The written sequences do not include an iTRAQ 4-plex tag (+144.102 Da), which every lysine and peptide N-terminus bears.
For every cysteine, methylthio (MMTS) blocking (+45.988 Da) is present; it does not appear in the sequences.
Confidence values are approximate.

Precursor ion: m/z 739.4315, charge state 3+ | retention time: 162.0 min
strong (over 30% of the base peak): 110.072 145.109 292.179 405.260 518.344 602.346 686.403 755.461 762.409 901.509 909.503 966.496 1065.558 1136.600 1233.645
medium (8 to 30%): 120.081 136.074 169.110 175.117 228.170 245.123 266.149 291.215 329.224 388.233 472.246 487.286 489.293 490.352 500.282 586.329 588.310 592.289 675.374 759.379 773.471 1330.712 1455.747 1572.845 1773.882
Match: FIIPASLPPAVGFSSVNISR, high
Mods: only the fixed ones; Mass error: +10.8 ppm; Share of listed intensity explained: 61%; Bond coverage: 12 of 19; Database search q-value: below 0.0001; Protein match: Alpha-2-macroglobulin family protein (DN052_14585, A0A2W1K0N2); Residues: 392-411; Precursor neutral mass: 2215.273 Da; Stretches of unproven order: P4-S6, G12-F13, S15-S19
Fragment assignments:
mz,ion
120.081,imm(F)
145.109,tag ion
175.117,y1
245.123,y2-NH3
266.149,int PPA
292.179,b1
405.260,b2
472.246,y4-NH3
490.352,a3
518.344,b3
675.374,y6
755.461,b6-H2O
762.409,y7
773.471,b6
966.496,y9
1065.558,y10
1136.600,y11
1233.645,y12
1330.712,y13

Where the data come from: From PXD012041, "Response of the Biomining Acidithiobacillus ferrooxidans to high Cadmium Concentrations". Biological source: Acidithiobacillus ferrooxidans ATCC 53993. Sample conditions: strain: ATCC 53993; material: cells; itraq mix: control (114), adapted to 100 mM CdSO4 (115), 60 min shock in 75 mM CdSO4 (116). Proteolytic enzyme: trypsin. Data acquired on TripleTOF 5600.